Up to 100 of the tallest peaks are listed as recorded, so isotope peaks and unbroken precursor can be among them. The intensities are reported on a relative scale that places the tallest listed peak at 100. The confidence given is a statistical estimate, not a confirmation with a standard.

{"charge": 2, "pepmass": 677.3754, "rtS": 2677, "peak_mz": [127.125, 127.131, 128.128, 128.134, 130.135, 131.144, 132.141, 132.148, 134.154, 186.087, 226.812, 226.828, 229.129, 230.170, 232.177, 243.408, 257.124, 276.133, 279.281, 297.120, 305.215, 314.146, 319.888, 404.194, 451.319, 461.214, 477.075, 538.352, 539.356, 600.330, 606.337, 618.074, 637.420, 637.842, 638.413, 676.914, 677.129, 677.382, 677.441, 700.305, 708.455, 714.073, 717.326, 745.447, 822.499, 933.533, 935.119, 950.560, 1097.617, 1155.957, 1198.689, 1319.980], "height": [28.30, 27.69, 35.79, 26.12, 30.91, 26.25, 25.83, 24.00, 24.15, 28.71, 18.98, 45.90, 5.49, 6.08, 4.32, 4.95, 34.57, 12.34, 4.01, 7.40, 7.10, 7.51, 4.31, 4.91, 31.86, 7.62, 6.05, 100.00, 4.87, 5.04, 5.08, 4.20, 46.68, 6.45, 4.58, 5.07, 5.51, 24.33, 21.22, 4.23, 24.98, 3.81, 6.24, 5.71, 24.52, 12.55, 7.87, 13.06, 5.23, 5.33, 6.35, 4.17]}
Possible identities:
* NAAFQNAVSK[+304.2071] | confident, 99%
Formula: C53[13C]7H97N15[15N]2O18 | Monoisotopic mass: 1352.7373 Da | Share of listed intensity explained: 74% | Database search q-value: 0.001 | Neutral mass: 1352.736 Da
Peak identities: 451.319 is y1 +K[+304.2071], 538.352 is y2 +S, 637.420 is y3 +V, 708.455 is y4 +A, 822.499 is y5 +N, 950.560 is y6 +Q, 1097.617 is y7 +F, 186.087 is b2 +NA, 257.124 is b3 +A, 404.194 is b4 +F, 717.326 is b7 +QNA, 933.533 is y6-NH3, 700.305 is b7-NH3, 229.129 is a3, 276.133 is int. FQ, 314.146 is int. QNA, 461.214 is int. AFQN, 305.215 is cleaved tag, 127.125 is reporter ion, 127.131 is reporter ion, 128.128 is reporter ion, 128.134 is reporter ion, 130.135 is reporter ion, 131.144 is reporter ion, 132.141 is reporter ion, 132.148 is reporter ion, 134.154 is reporter ion, 539.356 is y2 13C

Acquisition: Digested with trypsin. The spectra were recorded on Orbitrap Fusion Lumos.